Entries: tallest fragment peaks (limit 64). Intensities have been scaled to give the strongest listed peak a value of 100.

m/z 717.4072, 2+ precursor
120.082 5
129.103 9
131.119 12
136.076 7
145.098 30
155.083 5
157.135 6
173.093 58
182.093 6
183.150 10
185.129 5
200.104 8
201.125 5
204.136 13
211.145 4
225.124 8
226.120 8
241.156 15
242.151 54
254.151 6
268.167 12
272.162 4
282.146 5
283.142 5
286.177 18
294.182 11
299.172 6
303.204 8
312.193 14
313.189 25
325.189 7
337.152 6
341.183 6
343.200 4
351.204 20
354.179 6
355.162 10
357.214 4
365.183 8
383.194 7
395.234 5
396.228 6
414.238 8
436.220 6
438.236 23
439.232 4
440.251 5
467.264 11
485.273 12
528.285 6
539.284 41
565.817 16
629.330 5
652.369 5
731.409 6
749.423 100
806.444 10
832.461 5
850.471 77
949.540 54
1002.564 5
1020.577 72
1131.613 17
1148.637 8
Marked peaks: 204.136 (y2); 351.204 (y3); 438.236 (y4); 539.284 (y5); 652.369 (y6); 749.423 (y7); 850.471 (y8); 949.540 (y9); 1020.577 (y10); 1148.637 (y11); 173.093 (b2); 286.177 (b3); 414.238 (b4); 485.273 (b5); 129.103 (y1-H2O); 731.409 (y7-H2O); 832.461 (y8-H2O); 1002.564 (y10-H2O); 1131.613 (y11-NH3); 565.817 (y11-H2O++); 155.083 (b2-H2O); 268.167 (b3-H2O); 396.228 (b4-H2O); 467.264 (b5-H2O); 145.098 (a2); 157.135 (internal-AL-CO); 183.150 (internal-PI-CO); 185.129 (internal-AL); 200.104 (internal-QA); 201.125 (internal-VT); 211.145 (internal-PI); 242.151 (internal-LQ); 254.151 (internal-AVT-H2O); 272.162 (internal-AVT); 294.182 (internal-TPI-H2O); 299.172 (internal-QAV); 312.193 (internal-TPI); 313.189 (internal-ALQ); 120.082 (imm. F)
Leading candidate: TALQAVTPITSFGK
Match probability: 99%
Mods: none; Monoisotopic mass: 1432.7926 Da; Source protein: DCC-interacting protein 13-beta (APPL2, Q8NEU8); Neutral mass: 1432.800 Da

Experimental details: The sample was taken from Homo sapiens. The experiment used HCD for fragmentation.